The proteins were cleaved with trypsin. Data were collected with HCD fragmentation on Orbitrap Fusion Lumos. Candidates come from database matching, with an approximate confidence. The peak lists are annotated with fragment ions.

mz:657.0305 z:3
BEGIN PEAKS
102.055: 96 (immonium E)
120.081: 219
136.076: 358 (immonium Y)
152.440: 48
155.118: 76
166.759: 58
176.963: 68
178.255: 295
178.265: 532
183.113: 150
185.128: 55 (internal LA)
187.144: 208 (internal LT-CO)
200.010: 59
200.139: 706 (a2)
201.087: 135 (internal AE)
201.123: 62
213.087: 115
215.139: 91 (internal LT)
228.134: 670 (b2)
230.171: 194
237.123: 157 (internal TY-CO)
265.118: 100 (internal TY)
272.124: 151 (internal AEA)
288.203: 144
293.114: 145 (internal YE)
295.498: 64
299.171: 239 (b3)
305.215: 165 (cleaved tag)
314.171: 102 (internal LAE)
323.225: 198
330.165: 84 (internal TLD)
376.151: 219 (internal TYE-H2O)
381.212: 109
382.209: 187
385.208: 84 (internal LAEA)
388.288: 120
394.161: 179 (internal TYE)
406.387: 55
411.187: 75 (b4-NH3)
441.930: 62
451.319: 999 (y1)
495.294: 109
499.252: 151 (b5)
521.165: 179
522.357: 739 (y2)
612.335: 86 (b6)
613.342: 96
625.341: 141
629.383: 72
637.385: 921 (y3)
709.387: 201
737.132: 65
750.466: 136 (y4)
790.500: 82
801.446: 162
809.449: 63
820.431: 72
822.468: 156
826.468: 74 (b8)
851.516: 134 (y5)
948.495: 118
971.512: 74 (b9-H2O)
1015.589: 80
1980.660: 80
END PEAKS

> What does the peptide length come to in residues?
It has 15 residues.

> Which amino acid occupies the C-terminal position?
Lysine (K).

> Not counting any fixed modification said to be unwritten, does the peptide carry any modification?
Yes, list a TMTpro tag on K15.

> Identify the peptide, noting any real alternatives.
NLAEALLTYETLDAK[+304.2071] 99%

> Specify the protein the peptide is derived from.
ATP-dependent zinc metalloprotease YME1L1 (Yme1l1, O88967), residues 687 to 701.

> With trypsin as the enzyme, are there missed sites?
No missed cleavages.

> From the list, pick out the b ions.
b2, b3, b5, b6 and b8.

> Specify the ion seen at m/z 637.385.
Assignment for m/z 637.385: y3, i.e. the last 3 residues (DAK), charge 1+.